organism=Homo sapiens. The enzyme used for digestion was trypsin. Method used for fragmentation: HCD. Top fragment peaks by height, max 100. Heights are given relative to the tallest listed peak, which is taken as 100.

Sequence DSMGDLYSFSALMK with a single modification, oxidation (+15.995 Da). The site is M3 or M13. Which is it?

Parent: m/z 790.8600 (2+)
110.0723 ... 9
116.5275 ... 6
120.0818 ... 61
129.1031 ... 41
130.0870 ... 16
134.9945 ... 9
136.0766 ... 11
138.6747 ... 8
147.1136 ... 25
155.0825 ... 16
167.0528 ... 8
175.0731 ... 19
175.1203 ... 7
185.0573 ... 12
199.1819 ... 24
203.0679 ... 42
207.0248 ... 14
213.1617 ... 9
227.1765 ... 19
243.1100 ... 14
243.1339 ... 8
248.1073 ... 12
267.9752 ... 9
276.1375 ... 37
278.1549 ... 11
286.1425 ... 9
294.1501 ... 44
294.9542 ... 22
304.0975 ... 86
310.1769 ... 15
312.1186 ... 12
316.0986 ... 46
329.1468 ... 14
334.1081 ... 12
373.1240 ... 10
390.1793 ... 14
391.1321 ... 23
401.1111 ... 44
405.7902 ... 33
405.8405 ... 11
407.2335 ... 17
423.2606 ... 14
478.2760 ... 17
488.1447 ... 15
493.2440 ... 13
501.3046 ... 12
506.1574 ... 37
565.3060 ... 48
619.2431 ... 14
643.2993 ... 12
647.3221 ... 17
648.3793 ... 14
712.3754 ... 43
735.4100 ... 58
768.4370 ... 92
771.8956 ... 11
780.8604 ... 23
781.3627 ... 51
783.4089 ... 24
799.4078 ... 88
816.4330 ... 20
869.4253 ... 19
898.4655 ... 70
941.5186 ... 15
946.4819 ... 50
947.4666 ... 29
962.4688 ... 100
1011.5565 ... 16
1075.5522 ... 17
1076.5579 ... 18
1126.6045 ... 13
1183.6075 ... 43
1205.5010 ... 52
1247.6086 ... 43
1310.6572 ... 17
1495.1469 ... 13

The residue carrying it is M13: DSMGDLYSFSALM[+15.9949]K. Looking at y5 at 565.3060, y7 at 799.4078 and y8 at 962.4688, the match is with M13, not with M3.

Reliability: 0.99
Peak annotations: imm(F) (120.08); y1-H2O (129.10); y1-NH3 (130.09); imm(Y) (136.08); y1 (147.11); a2 (175.07); b2-H2O (185.06); b2 (203.07); y2-H2O (276.14); int GDL (286.14); y2 (294.15); int MGD (304.10); b3-H2O (316.10); b3 (334.11); b4-H2O (373.12); b4 (391.13); y3 (407.23); y4 (478.28); b5-H2O (488.14); y5-CH4SO (501.30); b5 (506.16); y5 (565.31); b6 (619.24); y6-CH4SO (648.38); y6 (712.38); y7-CH4SO (735.41); y7 (799.41); y8 (962.47); y9-CH4SO (1011.56); y9 (1075.55); y9 isotope (1076.56); y11-CH4SO (1183.61); y11 (1247.61)